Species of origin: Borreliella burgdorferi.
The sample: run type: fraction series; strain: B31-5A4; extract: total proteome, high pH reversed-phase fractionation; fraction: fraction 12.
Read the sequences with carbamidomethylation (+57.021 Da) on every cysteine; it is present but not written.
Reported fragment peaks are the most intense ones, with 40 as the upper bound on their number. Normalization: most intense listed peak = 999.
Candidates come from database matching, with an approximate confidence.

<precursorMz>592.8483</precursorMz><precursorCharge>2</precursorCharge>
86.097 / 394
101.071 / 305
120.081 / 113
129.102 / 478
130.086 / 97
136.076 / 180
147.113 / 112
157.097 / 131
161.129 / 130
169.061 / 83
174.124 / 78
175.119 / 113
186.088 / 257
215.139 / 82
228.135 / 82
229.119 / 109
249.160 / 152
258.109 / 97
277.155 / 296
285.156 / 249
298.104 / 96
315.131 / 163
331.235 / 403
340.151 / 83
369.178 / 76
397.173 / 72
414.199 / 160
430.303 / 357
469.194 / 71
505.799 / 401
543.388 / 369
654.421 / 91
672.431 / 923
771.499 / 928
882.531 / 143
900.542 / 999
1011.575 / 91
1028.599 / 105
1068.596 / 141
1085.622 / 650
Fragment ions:
- 147.113: y1 +K
- 331.235: y3 +LA
- 430.303: y4 +V
- 543.388: y5 +L
- 285.156: b2 +(+42.01)-KN
- 129.102: y1-H2O
- 130.086: y1-NH3
- 86.097: immonium L/I
Peptide: (+42.01)-KNNKN(+0.98)LVLAK
Probability correct: 50%
Close rivals: (+42.01)-KNN(+0.98)KNLVLAK, probability 40%
Neutral mass: 1183.682 Da